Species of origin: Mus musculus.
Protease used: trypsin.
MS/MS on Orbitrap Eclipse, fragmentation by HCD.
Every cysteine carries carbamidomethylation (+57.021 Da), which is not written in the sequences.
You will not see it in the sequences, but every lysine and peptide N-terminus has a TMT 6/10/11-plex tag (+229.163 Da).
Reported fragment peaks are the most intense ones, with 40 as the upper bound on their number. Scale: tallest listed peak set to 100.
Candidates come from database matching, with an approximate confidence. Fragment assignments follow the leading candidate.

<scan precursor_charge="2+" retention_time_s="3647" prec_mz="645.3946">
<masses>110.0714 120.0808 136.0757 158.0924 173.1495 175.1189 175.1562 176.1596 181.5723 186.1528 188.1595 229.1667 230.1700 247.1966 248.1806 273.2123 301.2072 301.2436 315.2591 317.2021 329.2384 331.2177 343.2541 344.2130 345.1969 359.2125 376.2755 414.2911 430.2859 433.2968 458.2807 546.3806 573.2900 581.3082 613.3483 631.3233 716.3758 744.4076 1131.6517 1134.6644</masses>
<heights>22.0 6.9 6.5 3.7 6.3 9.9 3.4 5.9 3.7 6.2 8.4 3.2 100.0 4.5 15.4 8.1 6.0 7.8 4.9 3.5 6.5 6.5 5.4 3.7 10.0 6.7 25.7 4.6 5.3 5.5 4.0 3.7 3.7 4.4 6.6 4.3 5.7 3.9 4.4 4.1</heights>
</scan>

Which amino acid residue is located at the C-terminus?
K = lysine.

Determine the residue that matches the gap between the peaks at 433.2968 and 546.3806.
The residue mass of leucine or isoleucine (L/I) is 113.0841, which matches the gap of 113.0838.

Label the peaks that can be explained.
mz,ion
230.1700,cleaved tag
331.2177,a1
359.2125,b1
376.2755,y1
433.2968,y2
546.3806,y3
631.3233,b4
744.4076,b5

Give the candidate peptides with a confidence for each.
EQGSLLGK
Confidence: 99%
Other possibilities: -

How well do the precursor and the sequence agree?
Since the calculated m/z is 645.3951, the error works out to -0.8 ppm.